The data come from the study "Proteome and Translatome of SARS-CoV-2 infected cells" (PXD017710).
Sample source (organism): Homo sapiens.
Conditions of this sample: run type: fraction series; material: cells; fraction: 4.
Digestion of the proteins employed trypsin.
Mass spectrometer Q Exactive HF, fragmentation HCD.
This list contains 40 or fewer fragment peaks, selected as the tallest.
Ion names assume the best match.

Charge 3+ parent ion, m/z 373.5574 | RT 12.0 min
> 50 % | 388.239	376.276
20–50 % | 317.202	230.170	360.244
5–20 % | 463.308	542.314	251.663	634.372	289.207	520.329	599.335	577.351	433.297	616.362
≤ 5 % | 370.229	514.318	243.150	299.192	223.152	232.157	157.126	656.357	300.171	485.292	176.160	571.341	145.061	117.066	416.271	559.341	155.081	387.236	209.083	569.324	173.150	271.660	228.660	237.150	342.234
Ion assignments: y1 = 376.28, y2 = 463.31, y2^2 = 232.16, y3 = 520.33, y4 = 577.35, y5 = 634.37, b1 = 317.20, b2 = 388.24, b3 = 485.29, b4 = 542.31, b5 = 599.34, b6 = 656.36, y2-H2O^2 = 223.15, y3-H2O^2 = 251.66, y4-H2O = 559.34, y5-H2O = 616.36, b2-H2O = 370.23, a1 = 289.21, a2 = 360.24, a4 = 514.32, a5 = 571.34, internal GS-CO = 117.07, internal GS = 145.06, internal PG = 155.08, whole tag = 230.17
Best match: (tmt)-SAPGGGSK(tmt), 0.99
Molecular formula: C42[13C]8H85N11[15N]2O15
Bonds covered: 7 of 7
Source protein: Nucleophosmin (NPM1, P06748)
Organism: Homo sapiens